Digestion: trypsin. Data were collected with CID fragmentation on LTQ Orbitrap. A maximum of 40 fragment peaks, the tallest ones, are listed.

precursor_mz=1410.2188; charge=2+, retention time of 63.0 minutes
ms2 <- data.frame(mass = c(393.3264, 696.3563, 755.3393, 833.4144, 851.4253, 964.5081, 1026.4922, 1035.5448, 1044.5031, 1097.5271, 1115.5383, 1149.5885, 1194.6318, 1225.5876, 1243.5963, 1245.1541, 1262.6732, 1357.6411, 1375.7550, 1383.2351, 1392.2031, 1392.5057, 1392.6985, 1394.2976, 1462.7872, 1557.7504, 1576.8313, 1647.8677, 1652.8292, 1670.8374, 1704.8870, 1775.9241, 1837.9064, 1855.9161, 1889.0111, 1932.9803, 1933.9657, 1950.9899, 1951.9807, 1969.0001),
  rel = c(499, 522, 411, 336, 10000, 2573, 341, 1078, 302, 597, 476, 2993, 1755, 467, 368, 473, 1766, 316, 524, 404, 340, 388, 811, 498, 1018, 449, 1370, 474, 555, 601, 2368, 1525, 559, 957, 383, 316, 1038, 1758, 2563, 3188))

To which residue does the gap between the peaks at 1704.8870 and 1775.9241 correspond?
For a gap of 71.0371, the match is alanine (A), with residue mass 71.0371.

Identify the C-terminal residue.
Histidine, symbol H.

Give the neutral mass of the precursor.
2818.423 Da, where the mass equals 2 times (m/z − 1.00728).

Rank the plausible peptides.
{"TNDTPMIGTLAGANSLLNALPEEVIQH": 0.99}

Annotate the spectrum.
y7 at 851.43, b20 at 1969.00, y10 at 1149.59, y8 at 964.51, b20-17 at 1951.98, y16 at 1704.89, y11 at 1262.67, b20-18 at 1950.99, y23(2+) at 1194.63, y17 at 1775.92, y14 at 1576.83, y9 at 1035.54, y13 at 1462.79, b19 at 1855.92, b17 at 1670.84, b11-18 at 1097.53, b19-18 at 1837.91, b17-18 at 1652.83, y12 at 1375.76, PEEVIQ internal at 696.36, b11 at 1115.54, y15 at 1647.87, y24(2+) at 1245.15, b13-18 at 1225.59, b16 at 1557.75, b7-18 at 755.34, y18 at 1889.01, b13 at 1243.60, b10-18 at 1026.49, y7-18 at 833.41, b14 at 1357.64, b10 at 1044.50

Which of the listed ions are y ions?
y7, y8, y9, y10, y11, y12, y13, y14, y15, y16, y17, y18, y23 and y24.

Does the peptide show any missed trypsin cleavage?
Zero.

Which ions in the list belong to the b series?
b10, b11, b13, b14, b16, b17, b19 and b20.

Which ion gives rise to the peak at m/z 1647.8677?
Identity of m/z 1647.8677: y15 - the last 15 residues (ANSLLNALPEEVIQH), charge 1+.